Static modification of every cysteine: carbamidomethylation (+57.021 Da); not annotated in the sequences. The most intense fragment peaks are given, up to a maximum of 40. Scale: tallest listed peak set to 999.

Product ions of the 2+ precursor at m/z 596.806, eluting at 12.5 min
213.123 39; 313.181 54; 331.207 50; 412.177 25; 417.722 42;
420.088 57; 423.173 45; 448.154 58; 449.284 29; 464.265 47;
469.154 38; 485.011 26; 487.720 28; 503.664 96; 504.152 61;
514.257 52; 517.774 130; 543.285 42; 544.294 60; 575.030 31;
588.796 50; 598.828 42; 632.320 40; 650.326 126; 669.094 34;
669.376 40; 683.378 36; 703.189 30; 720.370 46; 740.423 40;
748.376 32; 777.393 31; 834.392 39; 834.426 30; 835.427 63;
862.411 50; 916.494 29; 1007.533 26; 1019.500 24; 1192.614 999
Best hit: TGTVGPHPDGVR
Estimated probability: 90%
Other possibilities: none
Modified residues: none
Chemical formula: C50H81N17O17
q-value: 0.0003
Source protein: Acetyl-coenzyme A synthetase (CCNA_02045, A0A0H3C820)
Interpreted peaks: y3 at 331.207 | y5 at 543.285 | y7 at 777.393 | y8 at 834.426 | y8++ at 417.722 | y10++ at 517.774 | b7 at 650.326 | b9 at 862.411 | b7-H2O at 632.320 | precursor at 1192.614

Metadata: The sample was obtained from Caulobacter vibrioides NA1000. The sample: strain: NA1000; medium: PYE. Proteins were cut into peptides with trypsin. Spectra were acquired on timsTOF Pro.